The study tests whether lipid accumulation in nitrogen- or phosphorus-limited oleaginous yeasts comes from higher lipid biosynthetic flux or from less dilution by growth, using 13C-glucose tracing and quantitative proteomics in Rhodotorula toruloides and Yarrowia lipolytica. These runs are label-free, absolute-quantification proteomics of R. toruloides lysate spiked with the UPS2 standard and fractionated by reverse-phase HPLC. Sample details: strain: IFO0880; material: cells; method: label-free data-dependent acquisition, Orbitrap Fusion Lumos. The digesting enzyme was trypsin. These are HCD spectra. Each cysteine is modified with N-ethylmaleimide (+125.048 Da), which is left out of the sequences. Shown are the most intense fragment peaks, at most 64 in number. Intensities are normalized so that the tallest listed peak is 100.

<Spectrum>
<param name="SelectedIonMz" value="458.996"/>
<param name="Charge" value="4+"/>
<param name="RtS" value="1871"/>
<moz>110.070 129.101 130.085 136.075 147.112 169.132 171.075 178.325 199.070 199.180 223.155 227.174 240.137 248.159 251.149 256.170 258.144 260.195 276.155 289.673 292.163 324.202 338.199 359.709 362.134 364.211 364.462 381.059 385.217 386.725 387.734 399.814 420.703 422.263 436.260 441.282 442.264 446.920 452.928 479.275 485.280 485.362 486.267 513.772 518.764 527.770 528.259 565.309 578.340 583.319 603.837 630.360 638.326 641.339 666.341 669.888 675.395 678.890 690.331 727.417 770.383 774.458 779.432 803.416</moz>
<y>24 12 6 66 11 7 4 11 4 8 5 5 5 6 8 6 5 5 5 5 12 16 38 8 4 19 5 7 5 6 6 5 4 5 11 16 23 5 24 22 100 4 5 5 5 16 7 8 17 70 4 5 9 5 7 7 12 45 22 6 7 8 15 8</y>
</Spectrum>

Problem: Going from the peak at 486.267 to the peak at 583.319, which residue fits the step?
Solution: Observed 97.052, residue mass 97.053, matched to proline (P).

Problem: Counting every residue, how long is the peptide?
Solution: 16 residues long.

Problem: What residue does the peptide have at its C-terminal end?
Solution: K = lysine.

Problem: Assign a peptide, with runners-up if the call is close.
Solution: ESYPPQRPVPVPTHTK 99%

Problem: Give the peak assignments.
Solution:
110.07	immonium H
129.10	y1-H2O+
130.09	y1-NH3+
136.08	immonium Y
147.11	y1+
199.07	b2-H2O+
248.16	y2+
292.16	y5++
362.13	b3-H2O+
364.21	y13++++
364.46	y13++++ iso1
385.22	y3+
420.70	b7-H2O++
452.93	y12+++
479.28	y9-H2O++
485.28	y13+++
486.27	y4+
518.76	b9-H2O++
527.77	b9++
565.31	y5-H2O+
578.34	int. PQRPV
583.32	y5+
630.36	y11++
669.89	y12-H2O++
675.40	int. PPQRPV
678.89	y12++
727.42	y13++
779.43	y7+